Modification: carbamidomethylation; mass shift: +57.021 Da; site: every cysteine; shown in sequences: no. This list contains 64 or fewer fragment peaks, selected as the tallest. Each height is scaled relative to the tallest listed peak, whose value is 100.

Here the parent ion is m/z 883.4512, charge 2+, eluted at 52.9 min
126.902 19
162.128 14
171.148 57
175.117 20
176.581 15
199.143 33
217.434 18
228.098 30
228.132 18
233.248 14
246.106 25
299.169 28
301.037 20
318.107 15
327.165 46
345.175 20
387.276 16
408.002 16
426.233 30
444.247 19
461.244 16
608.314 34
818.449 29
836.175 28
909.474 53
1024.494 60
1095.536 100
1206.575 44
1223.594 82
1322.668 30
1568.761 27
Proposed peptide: VVSGTVQADTTVFNATR - almost certain
Mods: none
Chemical formula: C75H124N22O27
Theoretical neutral mass: 1764.9006 Da
Explained intensity: 72%
Backbone bonds with an ion: 9 of 16
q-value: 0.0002
Source protein: Elongation factor G (fusA, A0A0K2GC98)
Protein positions: 330-346
Organism: Nitrospira moscoviensis
Measured neutral mass: 1764.888 Da
Order not shown by the fragments: S3-T5, T10-V12, N14-T16
Matched peaks: 1095.54 = y10, 1223.59 = y11, 1024.49 = y9, 171.15 = a2, 909.47 = y8, 1206.58 = y11-NH3, 608.31 = y5, 199.14 = b2, 228.10 = int(SGT-H2O), 1322.67 = y12, 426.23 = b5-H2O, 299.17 = int(VQA), 246.11 = int(SGT), 345.18 = int(VSGT), 175.12 = y1, 444.25 = b5, 228.13 = int(VQ), 461.24 = y4

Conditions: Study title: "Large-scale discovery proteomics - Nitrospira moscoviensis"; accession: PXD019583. The specimen is from Nitrospira moscoviensis. Sample conditions: run type: fraction series; strain: M-1; genome: NZ_CP011801.1; material: cells; medium: NOB mineral salts medium with nitrite; setting: membrane bioreactor, steady state; extract: soluble protein fraction, high pH reversed-phase fractionated; fraction: high pH fraction 5. The proteins had been digested by trypsin. Acquisition instrument: Q Exactive.